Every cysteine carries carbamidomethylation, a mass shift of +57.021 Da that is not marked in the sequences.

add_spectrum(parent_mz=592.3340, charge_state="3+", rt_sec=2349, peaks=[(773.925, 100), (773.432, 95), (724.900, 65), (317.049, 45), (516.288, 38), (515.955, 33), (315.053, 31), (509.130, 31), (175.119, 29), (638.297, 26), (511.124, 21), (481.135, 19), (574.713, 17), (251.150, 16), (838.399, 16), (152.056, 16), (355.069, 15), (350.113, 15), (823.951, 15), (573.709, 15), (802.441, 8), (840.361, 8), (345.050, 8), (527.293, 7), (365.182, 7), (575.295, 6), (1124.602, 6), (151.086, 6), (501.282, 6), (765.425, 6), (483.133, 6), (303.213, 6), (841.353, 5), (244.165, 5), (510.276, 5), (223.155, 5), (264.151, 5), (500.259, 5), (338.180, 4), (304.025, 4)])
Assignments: y1 = 175.119, y5^2+ = 264.151, y15^3+ = 515.955, y15^3+ 13C = 516.288, y5 = 527.293, y14^2+ = 724.900, b15^2+ = 765.425, y15^2+ = 773.432, y16^2+ = 823.951, y11 = 1124.602
Sequence: KTPPARPQVTTAPSPAR, probable
Modifications: none
Formula: C77H131N25O23
Intensity explained: 39%
Organism: Ruegeria pomeroyi

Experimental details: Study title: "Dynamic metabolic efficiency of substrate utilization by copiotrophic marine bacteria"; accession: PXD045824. Organisms in this study: Alteromonas macleodii and Ruegeria pomeroyi DSS-3. Recorded for this sample: strain: DSS-3; material: cells; medium: acetate. Enzyme used for proteolysis: trypsin. Instrument of acquisition: Orbitrap Fusion.